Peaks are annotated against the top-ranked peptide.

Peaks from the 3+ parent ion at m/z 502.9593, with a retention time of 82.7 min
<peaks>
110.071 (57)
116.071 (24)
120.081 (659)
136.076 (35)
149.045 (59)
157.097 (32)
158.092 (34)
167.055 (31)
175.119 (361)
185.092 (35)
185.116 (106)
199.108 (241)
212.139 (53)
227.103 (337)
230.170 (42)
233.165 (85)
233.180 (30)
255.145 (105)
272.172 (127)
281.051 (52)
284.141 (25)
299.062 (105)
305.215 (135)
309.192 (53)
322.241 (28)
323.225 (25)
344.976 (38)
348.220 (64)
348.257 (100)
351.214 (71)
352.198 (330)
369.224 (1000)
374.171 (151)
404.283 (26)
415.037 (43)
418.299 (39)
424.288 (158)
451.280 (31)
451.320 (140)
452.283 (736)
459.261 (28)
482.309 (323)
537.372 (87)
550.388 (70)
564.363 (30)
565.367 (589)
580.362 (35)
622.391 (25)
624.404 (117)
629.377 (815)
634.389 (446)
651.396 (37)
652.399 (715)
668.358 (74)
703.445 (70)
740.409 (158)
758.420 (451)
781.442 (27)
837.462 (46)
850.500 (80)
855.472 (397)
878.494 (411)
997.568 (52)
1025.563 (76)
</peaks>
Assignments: 175.119: y1 +R; 272.172: y2 +P; 369.224: y3 +P; 185.116: y3^2; 482.309: y4 +I; 629.377: y5 +F; 758.420: y6 +E; 855.472: y7 +P; 452.283: b1 +[TMTpro]-F; 565.367: b2 +L; 652.399: b3 +S; 878.494: b5 +PE; 1025.563: b6 +F; 158.092: y1-NH3; 255.145: y2-NH3; 351.214: y3-H2O; 352.198: y3-NH3; 740.409: y6-H2O; 837.462: y7-H2O; 634.389: b3-H2O; 424.288: a1; 537.372: a2; 624.404: a3; 850.500: a5; 997.568: a6; 157.097: int SP-CO; 185.092: int SP; 199.108: int PE-CO; 227.103: int PE; 374.171: int PEF; 120.081: immonium F; 305.215: intact tag
Candidate: [TMTpro]-FLSPEFIPPR
Confidence: almost certain, 99%
Modifications: a TMTpro tag on the N-terminus
Molecular formula: C67[13C]7H112N14[15N]2O17
Error: -0.4 ppm
Bonds covered: 9 of 9
Neutral mass: 1505.856 Da

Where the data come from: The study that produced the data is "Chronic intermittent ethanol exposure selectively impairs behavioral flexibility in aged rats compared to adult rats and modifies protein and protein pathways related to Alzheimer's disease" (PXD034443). Organism of origin: Rattus norvegicus. The sample: material: hippocampus; time: aged (70 weeks old at start); tmt mix: ethanol gavage and water gavage rats; fraction: 13. Protease for the digest: trypsin. Spectra were acquired on Q Exactive HF.